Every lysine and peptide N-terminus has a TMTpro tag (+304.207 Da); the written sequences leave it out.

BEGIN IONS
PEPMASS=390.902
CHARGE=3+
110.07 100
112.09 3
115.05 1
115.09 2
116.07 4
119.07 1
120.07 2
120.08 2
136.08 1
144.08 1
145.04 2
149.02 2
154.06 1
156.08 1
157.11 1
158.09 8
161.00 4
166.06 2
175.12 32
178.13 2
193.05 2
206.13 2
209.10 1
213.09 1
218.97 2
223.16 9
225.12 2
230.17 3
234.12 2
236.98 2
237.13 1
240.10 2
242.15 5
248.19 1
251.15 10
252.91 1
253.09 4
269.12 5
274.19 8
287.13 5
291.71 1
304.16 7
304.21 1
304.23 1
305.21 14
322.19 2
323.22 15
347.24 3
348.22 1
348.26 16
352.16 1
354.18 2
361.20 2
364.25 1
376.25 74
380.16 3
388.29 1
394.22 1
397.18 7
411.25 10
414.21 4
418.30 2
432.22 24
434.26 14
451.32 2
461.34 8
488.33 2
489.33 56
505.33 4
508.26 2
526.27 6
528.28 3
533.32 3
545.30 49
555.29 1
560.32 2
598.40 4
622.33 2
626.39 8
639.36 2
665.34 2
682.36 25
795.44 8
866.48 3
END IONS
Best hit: ALHLQER
Match confidence: probable, 90%
Other possibilities: ALHIQER, unlikely, 10%
I/L variants: identical fragment masses.
Mods: only the fixed ones
Calculated monoisotopic mass: 1169.6841 Da
Share of listed intensity explained: 74%
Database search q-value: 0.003
Residues the ladder does not order: none
What each peak is (top candidate): 110.07 (imm(H)), 112.09 (imm(R-NH3)), 157.11 (y1-H2O), 158.09 (y1-NH3), 175.12 (y1), 223.16 (internal LH-CO), 242.15 (internal LQ), 251.15 (internal LH), 287.13 (y2-NH3), 304.16 (y2), 305.21 (cleaved tag), 348.26 (a1), 376.25 (b1), 414.21 (y3-H2O), 432.22 (y3), 461.34 (a2), 489.33 (b2), 528.28 (y4-NH3), 545.30 (y4), 598.40 (a3), 626.39 (b3), 665.34 (y5-NH3), 682.36 (y5), 795.44 (y6)

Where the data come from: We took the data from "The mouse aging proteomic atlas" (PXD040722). The sample material stems from Mus musculus. Recorded for this sample: strain: C57BL/6J; genotype: wild type; mixed in run: ages 6, 15, 24 and 30 months. Protease used: trypsin. Mass spectrometer used: Orbitrap Fusion Lumos.